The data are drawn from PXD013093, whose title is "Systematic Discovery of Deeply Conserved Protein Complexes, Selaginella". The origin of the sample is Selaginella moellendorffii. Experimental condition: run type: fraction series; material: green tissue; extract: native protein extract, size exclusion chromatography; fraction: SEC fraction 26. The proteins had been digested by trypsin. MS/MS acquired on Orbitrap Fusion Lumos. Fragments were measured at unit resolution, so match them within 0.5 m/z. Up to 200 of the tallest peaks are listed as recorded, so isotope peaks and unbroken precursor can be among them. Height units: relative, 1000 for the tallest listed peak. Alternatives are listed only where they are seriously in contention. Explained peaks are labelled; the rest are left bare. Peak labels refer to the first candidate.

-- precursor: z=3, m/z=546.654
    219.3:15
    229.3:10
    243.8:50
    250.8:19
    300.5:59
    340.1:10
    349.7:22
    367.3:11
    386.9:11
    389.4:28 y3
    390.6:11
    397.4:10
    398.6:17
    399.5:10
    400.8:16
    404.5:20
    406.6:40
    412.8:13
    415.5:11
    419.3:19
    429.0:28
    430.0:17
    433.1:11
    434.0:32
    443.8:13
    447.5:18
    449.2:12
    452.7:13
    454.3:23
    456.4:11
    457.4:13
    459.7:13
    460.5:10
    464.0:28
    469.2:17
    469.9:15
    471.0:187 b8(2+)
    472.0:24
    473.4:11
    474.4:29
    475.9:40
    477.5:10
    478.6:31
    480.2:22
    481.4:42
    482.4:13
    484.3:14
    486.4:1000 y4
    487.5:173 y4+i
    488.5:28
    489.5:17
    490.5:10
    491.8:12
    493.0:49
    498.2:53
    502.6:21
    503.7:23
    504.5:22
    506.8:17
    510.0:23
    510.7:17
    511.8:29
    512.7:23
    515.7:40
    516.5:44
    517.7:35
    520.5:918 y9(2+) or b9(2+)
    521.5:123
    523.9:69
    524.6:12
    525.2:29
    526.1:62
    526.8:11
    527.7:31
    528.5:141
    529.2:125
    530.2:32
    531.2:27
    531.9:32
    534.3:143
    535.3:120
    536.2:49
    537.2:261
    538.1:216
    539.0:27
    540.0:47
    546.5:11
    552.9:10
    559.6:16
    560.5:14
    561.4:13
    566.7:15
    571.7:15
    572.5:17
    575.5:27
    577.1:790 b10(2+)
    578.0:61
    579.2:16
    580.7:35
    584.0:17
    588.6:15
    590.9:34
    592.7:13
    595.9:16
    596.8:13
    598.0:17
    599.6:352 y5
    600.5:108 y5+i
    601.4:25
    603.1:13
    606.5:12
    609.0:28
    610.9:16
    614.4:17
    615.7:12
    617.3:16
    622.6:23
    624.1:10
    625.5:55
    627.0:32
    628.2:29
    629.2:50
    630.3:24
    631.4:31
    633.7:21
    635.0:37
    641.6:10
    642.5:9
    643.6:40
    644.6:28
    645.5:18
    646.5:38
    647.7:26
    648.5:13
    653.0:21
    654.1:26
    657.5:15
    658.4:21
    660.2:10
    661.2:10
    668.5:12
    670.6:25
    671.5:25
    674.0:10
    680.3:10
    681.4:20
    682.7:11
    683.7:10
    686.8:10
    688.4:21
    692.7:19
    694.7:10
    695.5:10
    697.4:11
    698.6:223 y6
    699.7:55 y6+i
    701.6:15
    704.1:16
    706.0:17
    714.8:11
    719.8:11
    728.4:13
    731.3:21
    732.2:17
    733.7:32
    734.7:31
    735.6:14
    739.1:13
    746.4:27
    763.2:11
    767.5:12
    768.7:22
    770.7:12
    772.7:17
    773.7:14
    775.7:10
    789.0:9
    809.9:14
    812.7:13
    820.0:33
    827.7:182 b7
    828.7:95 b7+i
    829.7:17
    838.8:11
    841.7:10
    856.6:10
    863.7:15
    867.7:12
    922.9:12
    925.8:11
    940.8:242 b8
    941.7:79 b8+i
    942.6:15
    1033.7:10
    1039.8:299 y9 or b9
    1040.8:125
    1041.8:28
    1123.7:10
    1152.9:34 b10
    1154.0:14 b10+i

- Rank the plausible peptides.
  [Acetyl]-ALKDELDIVIPTIR - 0.99